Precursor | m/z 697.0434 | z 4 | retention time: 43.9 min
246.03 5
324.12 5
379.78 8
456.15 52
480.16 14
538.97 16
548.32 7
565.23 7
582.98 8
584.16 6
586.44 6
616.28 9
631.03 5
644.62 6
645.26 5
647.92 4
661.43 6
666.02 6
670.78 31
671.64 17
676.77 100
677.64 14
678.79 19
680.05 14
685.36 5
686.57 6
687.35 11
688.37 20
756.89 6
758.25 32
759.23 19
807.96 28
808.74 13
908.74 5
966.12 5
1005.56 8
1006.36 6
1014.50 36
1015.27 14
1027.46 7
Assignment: KDDAAWAPDSNPQDNHSEESDDVSR (confidence 90%)
PTMs: none | Molecular formula: C112H165N35O49 | Precursor mass error: -1.8 ppm | Explained intensity: 46% | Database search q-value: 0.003 | Neutral mass: 2784.144 Da
Peak annotations:
m/z 379.78: b7^2+
m/z 538.97: y14^3+
m/z 586.44: b11^2+
m/z 661.43: y6-17
m/z 676.77: y18^3+
m/z 687.35: b6
m/z 758.25: b7
m/z 759.23: b7 M+1
m/z 807.96: y14^2+
m/z 908.74: y16^2+
m/z 966.12: y17^2+
m/z 1014.50: y18^2+

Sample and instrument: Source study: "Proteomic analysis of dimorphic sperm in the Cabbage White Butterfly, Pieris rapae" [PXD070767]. Material from Pieris rapae rapae was analysed. The sample: health: wild-caught adult male. Proteolysis: trypsin. Mass spectrometer: Orbitrap Fusion Lumos. Fragmentation method: CID. The fragment scans are low resolution (about ±0.5 m/z).